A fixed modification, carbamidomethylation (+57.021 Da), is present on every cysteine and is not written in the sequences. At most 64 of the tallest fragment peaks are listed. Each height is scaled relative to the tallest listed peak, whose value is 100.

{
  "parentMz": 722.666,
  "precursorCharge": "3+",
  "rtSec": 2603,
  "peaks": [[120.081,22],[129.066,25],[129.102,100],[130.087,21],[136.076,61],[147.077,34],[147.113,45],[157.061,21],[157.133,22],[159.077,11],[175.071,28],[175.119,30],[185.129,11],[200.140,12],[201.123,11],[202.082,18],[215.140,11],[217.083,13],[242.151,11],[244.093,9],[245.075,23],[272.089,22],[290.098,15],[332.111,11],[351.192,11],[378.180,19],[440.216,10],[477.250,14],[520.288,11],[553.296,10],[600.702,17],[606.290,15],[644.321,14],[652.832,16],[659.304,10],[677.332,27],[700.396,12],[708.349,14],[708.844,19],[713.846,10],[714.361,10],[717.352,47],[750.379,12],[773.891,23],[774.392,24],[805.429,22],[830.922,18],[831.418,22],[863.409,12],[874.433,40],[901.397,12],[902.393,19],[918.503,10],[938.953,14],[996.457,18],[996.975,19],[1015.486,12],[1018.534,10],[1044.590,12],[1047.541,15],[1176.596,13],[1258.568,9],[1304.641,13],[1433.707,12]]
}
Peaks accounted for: y1-H2O = 129.10 | y1-NH3 = 130.09 | a2 = 147.08 | y1 = 147.11 | b2-H2O = 157.06 | b2 = 175.07 | y2-H2O = 200.14 | y2-NH3 = 201.12 | int(SN) = 202.08 | int(ES) = 217.08 | int(DE) = 245.08 | b3-H2O = 272.09 | b3 = 290.10 | int(SDE) = 332.11 | y3 = 378.18 | y4 = 477.25 | y5 = 606.29 | y11-NH3++ = 644.32 | y11++ = 652.83 | y6 = 677.33 | y12-H2O++ = 708.35 | y12-NH3++ = 708.84 | y12++ = 717.35 | y13++ = 773.89 | y13++ isotope = 774.39 | y7 = 805.43 | y14++ = 830.92 | y14++ isotope = 831.42 | y15++ = 874.43 | y8 = 918.50 | y16++ = 938.95 | y17++ = 996.46 | y9 = 1047.54 | y10 = 1176.60 | y11 = 1304.64 | y12 = 1433.71
Peptide candidates: {"SSDESNIEQEEIKAEVCAK": "99%"}
Modified residues: only the fixed ones
Molecular formula: C87H144N24O38S
Theoretical neutral mass: 2164.9794 Da
Backbone bonds with an ion: 16 of 18
Neutral mass: 2164.976 Da
Termini: one end was not made by the enzyme
Residues the ladder does not order: C17-A18

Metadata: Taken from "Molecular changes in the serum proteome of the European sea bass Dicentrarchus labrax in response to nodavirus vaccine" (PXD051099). Organism: Dicentrarchus labrax. Digested with trypsin. Acquisition was done on Orbitrap Exploris 480.